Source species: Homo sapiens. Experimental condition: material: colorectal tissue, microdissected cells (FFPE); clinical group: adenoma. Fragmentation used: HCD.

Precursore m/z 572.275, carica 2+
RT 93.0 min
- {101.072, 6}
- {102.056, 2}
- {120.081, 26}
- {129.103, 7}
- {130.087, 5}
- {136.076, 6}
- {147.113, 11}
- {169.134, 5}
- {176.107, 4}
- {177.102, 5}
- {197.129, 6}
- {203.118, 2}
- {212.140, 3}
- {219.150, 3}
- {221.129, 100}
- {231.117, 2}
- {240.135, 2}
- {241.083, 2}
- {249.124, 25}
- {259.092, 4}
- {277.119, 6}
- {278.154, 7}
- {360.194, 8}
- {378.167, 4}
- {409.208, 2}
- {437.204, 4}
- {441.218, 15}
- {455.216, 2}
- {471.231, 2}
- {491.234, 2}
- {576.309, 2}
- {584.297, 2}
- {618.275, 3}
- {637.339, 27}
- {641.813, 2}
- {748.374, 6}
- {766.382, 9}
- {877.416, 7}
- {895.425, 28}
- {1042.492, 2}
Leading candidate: TFEEPVYMK (0.99)
Formula: C53H78N10O16S
Bond coverage: 7 of 8
Protein match: Cytochrome c oxidase subunit 1 (MT-CO1, P00395)
Protein's organism: Homo sapiens
Neutral mass: 1142.535 Da
Order taken from the database: P5-V6
Fragment ions: 147.113 y1, 278.154 y2, 441.218 y3, 637.339 y5, 766.382 y6, 895.425 y7, 1042.492 y8, 249.124 b2, 378.167 b3, 129.103 y1-H2O, 130.087 y1-NH3, 748.374 y6-H2O, 877.416 y7-H2O, 221.129 a2, 169.134 int PV-CO, 197.129 int PV, 241.083 int EE-H2O, 259.092 int EE, 277.119 int FE, 360.194 int PVY, 455.216 int EEPV, 491.234 int PVYM, 102.056 immonium E, 120.081 immonium F, 136.076 immonium Y